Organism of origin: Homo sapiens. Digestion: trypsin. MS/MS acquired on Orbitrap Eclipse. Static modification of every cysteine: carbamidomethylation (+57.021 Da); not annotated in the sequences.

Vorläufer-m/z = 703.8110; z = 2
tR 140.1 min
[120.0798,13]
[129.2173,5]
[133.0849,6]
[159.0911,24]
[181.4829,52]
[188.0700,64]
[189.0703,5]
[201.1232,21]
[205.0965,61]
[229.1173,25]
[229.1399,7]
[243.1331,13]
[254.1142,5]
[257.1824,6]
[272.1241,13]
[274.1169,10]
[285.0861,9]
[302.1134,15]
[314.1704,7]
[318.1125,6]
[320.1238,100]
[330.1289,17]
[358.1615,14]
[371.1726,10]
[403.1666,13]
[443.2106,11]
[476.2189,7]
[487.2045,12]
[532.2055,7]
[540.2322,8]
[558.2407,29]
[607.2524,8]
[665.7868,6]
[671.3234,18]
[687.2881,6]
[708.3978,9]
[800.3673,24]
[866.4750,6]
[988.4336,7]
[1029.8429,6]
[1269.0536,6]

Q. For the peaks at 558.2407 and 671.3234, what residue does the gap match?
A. It works out to 113.0827, which fits leucine or isoleucine (L/I) (residue mass 113.0841).

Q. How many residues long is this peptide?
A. The peptide is 12 residues long.

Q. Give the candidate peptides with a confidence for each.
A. DLEEALEMGVDW
Estimated probability: 99%

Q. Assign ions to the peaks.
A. immonium W 159.0911, internal MG 189.0703, a2 201.1232, y1 205.0965, b2 229.1173, internal LE 243.1331, internal GVD 272.1241, y2-H2O 302.1134, internal EAL 314.1704, internal EMG 318.1125, y2 320.1238, internal EEA 330.1289, b3 358.1615, internal MGVD 403.1666, internal LEEA 443.2106, y4 476.2189, b4 487.2045, b5-H2O 540.2322, b5 558.2407, y5 607.2524, b6 671.3234, b7 800.3673, b9 988.4336